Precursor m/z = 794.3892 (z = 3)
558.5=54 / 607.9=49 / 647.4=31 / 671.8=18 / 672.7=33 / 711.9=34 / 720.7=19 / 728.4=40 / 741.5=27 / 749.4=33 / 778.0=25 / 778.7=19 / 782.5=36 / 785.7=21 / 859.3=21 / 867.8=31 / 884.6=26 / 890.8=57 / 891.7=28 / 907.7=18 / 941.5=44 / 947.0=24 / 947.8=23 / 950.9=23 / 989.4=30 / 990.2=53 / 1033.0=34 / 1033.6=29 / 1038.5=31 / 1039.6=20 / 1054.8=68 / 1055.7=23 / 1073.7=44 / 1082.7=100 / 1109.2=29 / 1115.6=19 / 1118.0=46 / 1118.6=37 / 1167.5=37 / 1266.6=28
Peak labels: 1038.5 y9; 1167.5 y10 +E; 1266.6 y11 +V; 1115.6 b9; 558.5 b9^2+; 607.9 b10^2+ +V; 672.7 b11^2+ +E; 989.4 b16^2+; 1033.0 b17^2+ +S; 1082.7 b18^2+ +V; 1073.7 b18-18^2+; 647.4 y6 or b5; 867.8 b14^2+ or y15^2+; 1109.2 b19-18^2+ or y19-17^2+; 1118.0 b19^2+ or y19^2+; 1039.6 y9 13C
ID: FDRVELQQVVEDEFNESVAK
Match probability: 0.90
Chemical formula: C104H161N27O37; Calculated monoisotopic mass: 2380.1547 Da; Explained intensity: 45%; Cleavages seen: 6 of 19; Precursor neutral mass: 2380.146 Da

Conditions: The study covers Bathymodiolus thermophilus and Bathymodiolus azoricus. Conditions of this sample: material: gill tissue. The proteins had been digested by trypsin. The fragment scans are low resolution (about ±0.5 m/z).